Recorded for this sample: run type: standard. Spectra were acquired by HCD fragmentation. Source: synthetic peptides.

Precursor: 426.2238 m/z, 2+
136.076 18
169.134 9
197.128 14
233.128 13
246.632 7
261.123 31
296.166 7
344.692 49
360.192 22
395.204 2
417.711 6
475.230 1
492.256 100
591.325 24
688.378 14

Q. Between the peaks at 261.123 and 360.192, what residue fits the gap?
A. Taking the difference yields 99.069, in agreement with valine (V), residue mass 99.068.

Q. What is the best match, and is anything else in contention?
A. {"YPVPGYR": "good, 95%"}

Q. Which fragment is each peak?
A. Y immonium 136.076 | int(PV-CO) 169.134 | int(PV) 197.128 | a2 233.128 | y4++ 246.632 | b2 261.123 | y5++ 296.166 | y6++ 344.692 | b3 360.192 | y3 395.204 | precursor-NH3++ 417.711 | y4-NH3 475.230 | y4 492.256 | y5 591.325 | y6 688.378

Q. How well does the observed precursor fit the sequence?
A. The calculated m/z comes out at 426.2241, for an error of -0.8 ppm.

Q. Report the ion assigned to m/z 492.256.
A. The identity of the m/z 492.256 peak is y4: the last 4 residues (PGYR), charge 1+.

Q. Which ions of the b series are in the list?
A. b2 and b3.

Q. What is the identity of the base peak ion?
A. mz=492.256; ion=y4; description=the last 4 residues (PGYR), charge 1+